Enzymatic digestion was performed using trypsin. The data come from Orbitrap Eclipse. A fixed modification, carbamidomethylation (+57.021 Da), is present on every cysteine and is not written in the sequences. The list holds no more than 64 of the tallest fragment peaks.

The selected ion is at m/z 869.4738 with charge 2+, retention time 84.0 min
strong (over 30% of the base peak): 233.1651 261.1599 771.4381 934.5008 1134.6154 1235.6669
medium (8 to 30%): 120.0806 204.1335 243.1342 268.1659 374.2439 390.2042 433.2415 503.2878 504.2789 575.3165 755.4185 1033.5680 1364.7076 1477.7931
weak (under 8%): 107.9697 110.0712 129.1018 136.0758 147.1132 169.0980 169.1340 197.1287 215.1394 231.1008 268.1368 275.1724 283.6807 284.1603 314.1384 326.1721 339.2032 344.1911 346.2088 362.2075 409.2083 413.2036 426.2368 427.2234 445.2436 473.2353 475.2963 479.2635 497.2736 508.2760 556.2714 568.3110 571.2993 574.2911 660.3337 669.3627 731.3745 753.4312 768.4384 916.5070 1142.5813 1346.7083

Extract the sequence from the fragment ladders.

Precursor (2+) at m/z 869.4738: neutral mass 1736.933 Da.

y series read C-terminus first; origin at water plus a proton (19.018):
y1 147.1132: +128.0954 = K
y2 204.1335: +57.0203 = G
y3 275.1724: +71.0389 = A
y4 346.2088: +71.0364 = A
y5 433.2415: +87.0327 = S
y6 504.2789: +71.0374 = A
y7 575.3165: +71.0376 = A
y9 771.4381: +196.1216 = a gap that may be P + V (this step gives no order)
y10 934.5008: +163.0627 = Y
y11 1033.5680: +99.0672 = V
y12 1134.6154: +101.0474 = T
y13 1235.6669: +101.0515 = T
y14 1364.7076: +129.0407 = E
y15 1477.7931: +113.0855 = L/I
From the final y ion to the full peptide (MH+): 260.15 = a gap that may be F + L/I (this step gives no order)

b series | from N-terminus | start H+ (1.007):
b2 261.1599: +260.1526 = a gap that may be F + L/I (this step gives no order)
b3 374.2439: +113.0840 = L/I
b4 503.2878: +129.0439 = E

What the steps support is {260.1526}LETTVY{196.1216}AASAAGK; they leave the rest open. Each L may be isoleucine.

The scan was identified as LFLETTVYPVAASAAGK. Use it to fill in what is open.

The gap of 260.1526 is LF, calculated 260.152.
The gap of 196.1216 is PV, calculated 196.121.
The whole peptide comes to 1736.935 Da, against 1736.933 measured.

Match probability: 0.99
Matched peaks: y1 +K (147.1132), y2 +G (204.1335), y3 +A (275.1724), y4 +A (346.2088), y5 +S (433.2415), y6 +A (504.2789), y7 +A (575.3165), y9 +PV (771.4381), y10 +Y (934.5008), y11 +V (1033.5680), y12 +T (1134.6154), y13 +T (1235.6669), y14 +E (1364.7076), y15 +L (1477.7931), b2 +LF (261.1599), b3 +L (374.2439), b4 +E (503.2878), y1-18 (129.1018), y9-18 (753.4312), y14-18 (1346.7083), a2 (233.1651), a4 (475.2963), internal-PV-28 (169.1340), internal-PV (197.1287), internal-LE-28 (215.1394), internal-LE (243.1342), internal-PVA (268.1659), internal-PVAA (339.2032), internal-FLE (390.2042), internal-PVAAS (426.2368), internal-PVAASA (497.2736), F immonium (120.0806), Y immonium (136.0758)